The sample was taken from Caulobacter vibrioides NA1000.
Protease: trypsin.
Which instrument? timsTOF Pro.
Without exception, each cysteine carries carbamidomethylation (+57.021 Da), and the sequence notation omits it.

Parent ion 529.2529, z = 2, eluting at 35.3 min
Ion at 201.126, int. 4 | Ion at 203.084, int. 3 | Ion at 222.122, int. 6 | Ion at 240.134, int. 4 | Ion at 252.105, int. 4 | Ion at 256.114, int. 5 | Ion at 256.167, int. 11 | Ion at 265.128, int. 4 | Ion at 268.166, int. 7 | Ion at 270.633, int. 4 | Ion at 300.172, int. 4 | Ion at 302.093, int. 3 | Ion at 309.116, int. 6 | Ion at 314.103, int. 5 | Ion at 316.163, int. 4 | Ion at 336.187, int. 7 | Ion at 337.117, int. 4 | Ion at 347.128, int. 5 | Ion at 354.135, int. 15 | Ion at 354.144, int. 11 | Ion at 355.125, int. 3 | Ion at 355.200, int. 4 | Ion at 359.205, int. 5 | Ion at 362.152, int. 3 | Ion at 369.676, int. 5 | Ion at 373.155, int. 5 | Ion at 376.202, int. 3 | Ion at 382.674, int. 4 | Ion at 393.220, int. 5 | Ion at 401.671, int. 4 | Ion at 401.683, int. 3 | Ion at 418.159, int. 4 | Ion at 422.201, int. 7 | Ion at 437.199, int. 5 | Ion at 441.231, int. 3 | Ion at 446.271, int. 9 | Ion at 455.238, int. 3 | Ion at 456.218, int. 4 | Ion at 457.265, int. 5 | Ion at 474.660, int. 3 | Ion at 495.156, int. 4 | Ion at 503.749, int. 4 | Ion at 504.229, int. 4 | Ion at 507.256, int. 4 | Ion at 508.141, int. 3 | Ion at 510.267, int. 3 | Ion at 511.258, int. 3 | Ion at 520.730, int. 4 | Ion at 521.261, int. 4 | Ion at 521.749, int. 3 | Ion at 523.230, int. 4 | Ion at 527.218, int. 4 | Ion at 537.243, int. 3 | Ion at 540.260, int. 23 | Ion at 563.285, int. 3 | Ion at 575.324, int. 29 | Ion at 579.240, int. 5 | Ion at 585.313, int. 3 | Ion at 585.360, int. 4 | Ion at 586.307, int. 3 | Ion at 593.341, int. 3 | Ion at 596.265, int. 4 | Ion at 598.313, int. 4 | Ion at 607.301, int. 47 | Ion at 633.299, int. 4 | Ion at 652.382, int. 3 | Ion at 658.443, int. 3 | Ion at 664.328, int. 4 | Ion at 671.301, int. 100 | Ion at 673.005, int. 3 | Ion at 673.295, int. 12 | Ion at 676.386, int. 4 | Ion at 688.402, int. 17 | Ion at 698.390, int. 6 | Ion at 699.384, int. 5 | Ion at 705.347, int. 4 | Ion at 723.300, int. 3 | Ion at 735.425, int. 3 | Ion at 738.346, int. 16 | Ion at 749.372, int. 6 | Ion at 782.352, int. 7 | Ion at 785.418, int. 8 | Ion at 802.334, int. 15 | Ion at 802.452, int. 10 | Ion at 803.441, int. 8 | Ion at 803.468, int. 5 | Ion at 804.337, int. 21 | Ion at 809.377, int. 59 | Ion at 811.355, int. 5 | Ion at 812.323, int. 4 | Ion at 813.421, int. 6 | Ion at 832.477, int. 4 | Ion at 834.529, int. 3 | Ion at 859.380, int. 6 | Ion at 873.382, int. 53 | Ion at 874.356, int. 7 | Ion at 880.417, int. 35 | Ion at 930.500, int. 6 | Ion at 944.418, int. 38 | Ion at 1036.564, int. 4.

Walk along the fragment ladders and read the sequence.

Neutral precursor mass: 1056.491 Da, from m/z 529.2529 at charge 2+.

We read the y series from the C-terminus, starting from water plus a proton (19.018):
y 393.220: +374.202 = a stretch that the mass alone does not identify
y 540.260: +147.040 = M(+15.99)
y 671.301: +131.041 = M
y 802.334: +131.033 = M
y 873.382: +71.048 = A
y 944.418: +71.036 = A
From the final y ion to the full peptide (MH+): 113.08 = L/I

What the steps support is LAAMMM[Oxidation](374.202 Da); they leave the rest open. I and L are not distinguished.

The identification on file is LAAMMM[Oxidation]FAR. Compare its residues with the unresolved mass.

- FAR: calculated 374.207, observed 374.202
Total: 1056.492 Da calculated, 1056.491 Da from the precursor.

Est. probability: 99%
Peak annotations: 393.22 = y3 +FAR; 540.26 = y4 +M[Oxidation]; 270.63 = y4 2+; 671.30 = y5 +M; 802.33 = y6 +M; 401.67 = y6 2+; 873.38 = y7 +A; 437.20 = y7 2+; 944.42 = y8 +A; 256.17 = b3 +LAA; 376.20 = y3-NH3; 523.23 = y4-NH3; 607.30 = y5-CH4SO; 738.35 = y6-CH4SO; 369.68 = y6-CH4SO 2+; 809.38 = y7-CH4SO; 880.42 = y8-CH4SO; 520.73 = parent-NH3 2+